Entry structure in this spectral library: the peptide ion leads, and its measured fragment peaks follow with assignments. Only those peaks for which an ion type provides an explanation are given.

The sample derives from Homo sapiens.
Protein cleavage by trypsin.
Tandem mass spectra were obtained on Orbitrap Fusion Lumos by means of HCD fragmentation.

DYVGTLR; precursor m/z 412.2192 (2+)
88.04 3 a1
112.09 3 immonium R-17
136.08 38 immonium Y
158.09 6 y1-17
175.12 31 y1
187.14 3 TL-28 internal
215.14 3 TL internal
240.13 5 VGT-18 internal
251.10 100 a2
258.14 11 VGT internal
271.18 7 y2-17
279.10 10 b2
372.23 5 y3-17
389.25 5 y3
428.26 6 y4-18
429.25 7 y4-17
446.27 46 y4
528.32 2 y5-17
545.34 43 y5
Reliability: very likely, 90%

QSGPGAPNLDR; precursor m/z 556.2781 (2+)
127.09 12 GP-28 internal
155.08 18 GP internal
175.12 40 y1
188.10 8 a2
198.09 17 b2-18
212.10 20 PN internal
216.10 15 b2
283.14 12 APN internal
410.17 30 b5-17
420.23 23 y8^2
547.28 31 prec-18^2
614.33 100 y5
685.36 17 y6
742.40 32 y7
839.44 37 y8
896.46 38 y9
983.49 15 y10
Reliability: near certain, 99%

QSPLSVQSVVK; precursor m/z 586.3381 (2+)
129.10 100 y1-18
130.09 41 y1-17
147.11 77 y1
188.10 29 a2
198.09 59 b2-18
199.07 19 b2-17
216.10 31 b2
246.18 17 y2
296.12 24 b3-17
430.27 15 y8^2
432.29 15 y4
659.41 17 y6
746.43 80 y7
859.51 26 y8
939.54 40 y9-17
956.58 42 y9
Reliability: near certain, 99%

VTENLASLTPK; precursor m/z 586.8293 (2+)
129.10 20 y1-18
147.11 17 y1
173.13 76 a2
183.11 43 b2-18
201.12 59 b2
203.10 34 TE-28 internal
213.09 23 TE-18 internal
226.16 15 y2-18
231.10 18 TE internal
244.17 100 y2
312.16 23 b3-18
345.22 34 y3
545.33 39 y5
616.37 58 y6
843.48 37 y8
972.53 28 y9
973.53 29 y9 13C
1073.57 22 y10
Reliability: near certain, 99%

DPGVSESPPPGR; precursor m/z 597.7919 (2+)
155.08 13 PG internal
175.12 14 y1
185.09 16 a2
213.09 32 b2
252.10 16 b3-18
270.11 74 b3
341.18 30 a4
369.18 15 b4
426.24 15 y4
523.30 59 y5
610.33 30 y6
739.38 19 y7
826.41 100 y8
982.50 13 y10
Reliability: near certain, 99%

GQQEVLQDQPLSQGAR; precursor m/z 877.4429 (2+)
186.09 26 b2
240.10 13 QE-18 internal
258.11 19 QE internal
303.18 18 y3
443.19 24 b4
518.27 13 y5
728.40 84 y7
839.44 16 y8-17
856.46 65 y8
971.49 61 y9
1082.51 18 y10-17
1099.55 74 y10
1212.63 100 y11
1311.69 33 y12
1440.74 23 y13
Reliability: near certain, 99%